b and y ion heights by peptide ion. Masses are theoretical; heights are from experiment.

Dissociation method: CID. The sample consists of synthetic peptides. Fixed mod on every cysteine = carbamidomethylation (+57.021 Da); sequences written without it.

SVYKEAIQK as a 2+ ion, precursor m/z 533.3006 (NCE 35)
#1 [187.1077,60] b2
#2 [239.6366,20] b4++
#3 [275.1714,50] y2
#4 [350.1711,40] b3
#5 [358.7187,30] y6++
#6 [388.2554,50] y3
#7 [440.2504,1000] y7++
#8 [459.2926,120] y4
#9 [460.2478,30] b8++
#10 [478.2660,10] b4
#11 [489.7846,40] y8++
#12 [588.3351,350] y5
#13 [607.3086,50] b5
#14 [678.3457,60] b6
#15 [716.4301,260] y6
#16 [791.4298,120] b7
#17 [879.4935,400] y7
#18 [919.4883,80] b8

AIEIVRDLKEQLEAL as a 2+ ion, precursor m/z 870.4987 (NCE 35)
#1 [314.1711,100] b3
#2 [399.2294,20] b7++
#3 [427.2551,80] b4
#4 [445.2657,20] y4
#5 [519.8190,20] b9++
#6 [526.3235,50] b5
#7 [573.3243,40] y5
#8 [584.3402,60] b10++
#9 [648.3695,170] b11++
#10 [657.3748,40] y11++
#11 [682.4246,250] b6
#12 [702.3668,40] y6
#13 [704.9116,110] b12++
#14 [713.9169,90] y12++
#15 [769.4329,400] b13++
#16 [778.4381,60] y13++
#17 [797.4516,500] b7
#18 [804.9514,560] b14++
#19 [830.4618,150] y7
#20 [834.9802,20] y14++
#21 [910.5356,1000] b8
#22 [943.5459,170] y8
#23 [1038.6306,690] b9
#24 [1058.5729,50] y9
#25 [1167.6732,320] b10
#26 [1214.6740,60] y10
#27 [1295.7318,230] b11
#28 [1313.7423,50] y11
#29 [1408.8158,60] b12
#30 [1426.8264,20] y12
#31 [1555.8690,10] y13

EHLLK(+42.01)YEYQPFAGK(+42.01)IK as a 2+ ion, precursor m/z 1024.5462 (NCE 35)
#1 [380.1928,100] b3
#2 [430.3024,30] y3
#3 [487.3239,120] y4
#4 [493.2769,80] b4
#5 [558.3610,80] y5
#6 [559.7795,20] b8++
#7 [663.3824,250] b5
#8 [693.3586,10] y11++
#9 [705.4294,20] y6
#10 [745.8694,30] b11++
#11 [778.4114,20] y12++
#12 [781.3879,30] b12++
#13 [802.4822,1000] y7
#14 [809.8986,60] b13++
#15 [826.4457,240] b6
#16 [834.9534,10] y13++
#17 [891.4955,50] y14++
#18 [894.9514,80] b14++
#19 [930.5407,220] y8
#20 [951.4935,80] b15++
#21 [955.4883,170] b7
#22 [960.0249,30] y15++
#23 [1093.6040,310] y9
#24 [1118.5516,230] b8
#25 [1222.6466,390] y10
#26 [1246.6102,450] b9
#27 [1343.6631,10] b10
#28 [1385.7100,620] y11
#29 [1490.7314,30] b11
#30 [1555.8156,270] y12
#31 [1561.7686,50] b12
#32 [1618.7900,30] b13
#33 [1668.8995,120] y13
#34 [1781.9836,80] y14
#35 [1788.8955,20] b14
#36 [1901.9796,40] b15

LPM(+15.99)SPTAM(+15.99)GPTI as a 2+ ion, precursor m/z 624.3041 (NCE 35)
#1 [233.1496,22] y2
#2 [330.2024,132] y3
#3 [358.1795,44] b3
#4 [387.2238,450] y4
#5 [445.2115,319] b4
#6 [534.2592,659] y5
#7 [542.2643,22] b5
#8 [605.2963,275] y6
#9 [643.3120,209] b6
#10 [706.3440,22] y7
#11 [714.3491,648] b7
#12 [803.3968,352] y8
#13 [861.3845,1000] b8
#14 [890.4288,143] y9
#15 [918.4059,264] b9
#16 [1116.5063,121] b11

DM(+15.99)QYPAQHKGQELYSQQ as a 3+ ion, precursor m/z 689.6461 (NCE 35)
#1 [263.0696,67] b2
#2 [362.1670,67] y3
#3 [391.1282,89] b3
#4 [525.2303,67] y4
#5 [554.1915,222] b4
#6 [638.3144,22] y5
#7 [651.2443,89] b5
#8 [673.3284,22] y11++
#9 [715.3119,89] b12++
#10 [722.2814,44] b6
#11 [757.3734,289] y13++
#12 [771.8539,222] b13++
#13 [838.9050,333] y14++
#14 [850.3400,22] b7
#15 [853.3856,667] b14++
#16 [895.4156,89] y7
#17 [896.9016,378] b15++
#18 [902.9343,533] y15++
#19 [952.4371,422] y8
#20 [960.9309,1000] b16++

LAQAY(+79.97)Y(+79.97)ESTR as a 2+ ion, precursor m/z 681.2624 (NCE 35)
#1 [276.1666,50] y2
#2 [313.1870,180] b3
#3 [363.1987,130] y3
#4 [384.2242,90] b4
#5 [489.6539,200] y6++
#6 [492.2412,130] y4
#7 [525.1725,40] y7++
#8 [589.2018,880] y8++
#9 [624.7203,320] y9++
#10 [627.2538,180] b5
#11 [735.2709,260] y5
#12 [870.2834,40] b6
#13 [978.3006,620] y6
#14 [999.3260,100] b7
#15 [1049.3376,1000] y7
#16 [1086.3580,30] b8
#17 [1187.4058,30] b9

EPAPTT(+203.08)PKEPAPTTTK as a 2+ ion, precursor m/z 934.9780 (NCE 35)
#1 [349.2082,30] y3
#2 [395.1925,20] b4
#3 [450.2558,30] y4
#4 [486.7717,30] y9++
#5 [496.2402,10] b5
#6 [535.2980,30] y10++
#7 [547.3086,290] y5
#8 [626.3088,10] b10++
#9 [661.8273,20] b11++
#10 [687.3616,120] y11++
#11 [710.3538,20] b12++
#12 [715.3985,770] y7
#13 [786.4118,490] y13++
#14 [800.3672,60] b6
#15 [821.9304,470] y14++
#16 [844.4411,210] y8
#17 [861.9252,60] b15++
#18 [870.4567,1000] y15++
#19 [897.4200,150] b7
#20 [1069.5887,860] y10
#21 [1154.5576,110] b9
#22 [1251.6104,20] b10
#23 [1322.6475,40] b11
#24 [1373.7158,40] y11
#25 [1419.7002,20] b12
#26 [1520.7479,30] b13
#27 [1571.8163,90] y13
#28 [1722.8433,20] b15

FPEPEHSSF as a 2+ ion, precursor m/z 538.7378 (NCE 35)
#1 [166.0863,80] y1
#2 [239.1082,20] y4++
#3 [245.1284,150] b2
#4 [253.1183,110] y2
#5 [340.1503,40] y3
#6 [369.1663,70] b6++
#7 [374.1711,300] b3
#8 [412.6823,150] b7++
#9 [456.1983,520] b8++
#10 [465.2036,1000] y8++
#11 [477.2092,60] y4
#12 [600.2664,60] b5
#13 [703.3046,470] y6
#14 [737.3253,210] b6
#15 [824.3574,120] b7
#16 [832.3472,180] y7
#17 [911.3893,70] b8
#18 [929.4000,70] y8

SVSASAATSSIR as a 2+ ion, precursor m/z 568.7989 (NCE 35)
#1 [175.1190,45] y1
#2 [187.1077,151] b2
#3 [274.1397,167] b3
#4 [288.2030,151] y2
#5 [317.6796,30] y6++
#6 [345.1768,76] b4
#7 [353.1981,30] y7++
#8 [375.2350,470] y3
#9 [396.7141,197] y8++
#10 [432.2089,182] b5
#11 [462.2671,773] y4
#12 [475.7487,545] y10++
#13 [503.2460,303] b6
#14 [525.2829,182] y11++
#15 [563.3148,227] y5
#16 [634.3519,1000] y6
#17 [675.3308,197] b8
#18 [705.3890,651] y7
#19 [762.3629,151] b9
#20 [792.4210,697] y8
#21 [849.3948,45] b10
#22 [863.4581,197] y9
#23 [950.4902,955] y10
#24 [962.4789,30] b11

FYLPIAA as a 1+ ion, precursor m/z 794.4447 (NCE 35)
#1 [371.2289,1000] y4
#2 [424.2231,30] b3
#3 [484.3130,150] y5
#4 [521.2758,60] b4
#5 [634.3599,270] b5
#6 [705.3970,840] b6

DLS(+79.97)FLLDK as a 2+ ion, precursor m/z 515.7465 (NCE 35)
#1 [147.1128,20] y1
#2 [229.1183,290] b2
#3 [244.6576,120] y4++
#4 [262.1397,220] y2
#5 [318.1918,20] y5++
#6 [375.2238,260] y3
#7 [396.1166,140] b3
#8 [401.6909,100] y6++
#9 [458.2330,510] y7++
#10 [488.3079,510] y4
#11 [543.1851,40] b4
#12 [635.3763,220] y5
#13 [656.2691,70] b5
#14 [769.3532,30] b6
#15 [802.3746,1000] y6
#16 [884.3801,90] b7

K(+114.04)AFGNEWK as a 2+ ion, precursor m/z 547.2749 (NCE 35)
#1 [314.1823,310] b2
#2 [333.1921,440] y2
#3 [461.2507,280] b3
#4 [462.2347,90] y3
#5 [576.2776,40] y4
#6 [632.3151,30] b5
#7 [633.2991,380] y5
#8 [761.3577,430] b6
#9 [780.3675,1000] y6
#10 [851.4046,120] y7
#11 [947.4370,150] b7

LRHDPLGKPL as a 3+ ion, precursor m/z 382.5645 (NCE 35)
#1 [204.1293,30] b3++
#2 [229.1547,60] y2
#3 [261.6428,1000] b4++
#4 [270.1924,40] b2
#5 [310.1692,60] b5++
#6 [312.7076,460] y6++
#7 [366.7112,70] b6++
#8 [370.2211,50] y7++
#9 [407.2514,70] b3
#10 [414.2711,150] y4
#11 [438.7505,20] y8++
#12 [459.2694,30] b8++
#13 [507.7958,20] b9++
#14 [516.8011,30] y9++
#15 [522.2783,290] b4
#16 [527.3552,40] y5
#17 [619.3311,20] b5
#18 [624.4079,350] y6